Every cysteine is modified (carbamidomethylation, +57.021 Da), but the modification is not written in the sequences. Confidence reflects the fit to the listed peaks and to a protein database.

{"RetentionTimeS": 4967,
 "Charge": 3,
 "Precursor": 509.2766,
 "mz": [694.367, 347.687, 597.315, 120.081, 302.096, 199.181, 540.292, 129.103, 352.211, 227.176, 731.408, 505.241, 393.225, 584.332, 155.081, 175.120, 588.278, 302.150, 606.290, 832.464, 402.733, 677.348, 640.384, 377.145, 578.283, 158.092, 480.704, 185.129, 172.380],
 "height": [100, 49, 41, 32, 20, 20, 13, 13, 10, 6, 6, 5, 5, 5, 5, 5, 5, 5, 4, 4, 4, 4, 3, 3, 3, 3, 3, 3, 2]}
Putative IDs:
* ILKNDFTPGFFAR 99%
Modified residues: none
Chemical formula: C73H108N18O18
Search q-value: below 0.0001
Protein: Oxidoreductase (BSQ49_11200, A0A3Q8CY86)
Protein's organism: Liquorilactobacillus hordei
Matched peaks: 175.120 [y1] | 393.225 [y3] | 540.292 [y4] | 597.315 [y5] | 694.367 [y6] | 347.687 [y6^2] | 227.176 [b2] | 731.408 [b6] | 832.464 [b7] | 158.092 [y1-NH3] | 677.348 [y6-NH3] | 199.181 [a2] | 155.081 [int(PG)] | 302.150 [int(PGF)] | 377.145 [int(NDF)] | 505.241 [int(KNDF)] | 120.081 [imm. F]

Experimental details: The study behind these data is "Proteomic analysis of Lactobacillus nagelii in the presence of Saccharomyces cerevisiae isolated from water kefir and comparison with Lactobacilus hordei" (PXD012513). Sample details: organism: Liquorilactobacillus hordei; strain: TMW 1.1822; material: whole culture cells; treatment: none (single culture); time: 10 hour; medium: water kefir medium. The digesting enzyme was trypsin. Instrument used: Q Exactive HF. Fragmentation used: HCD.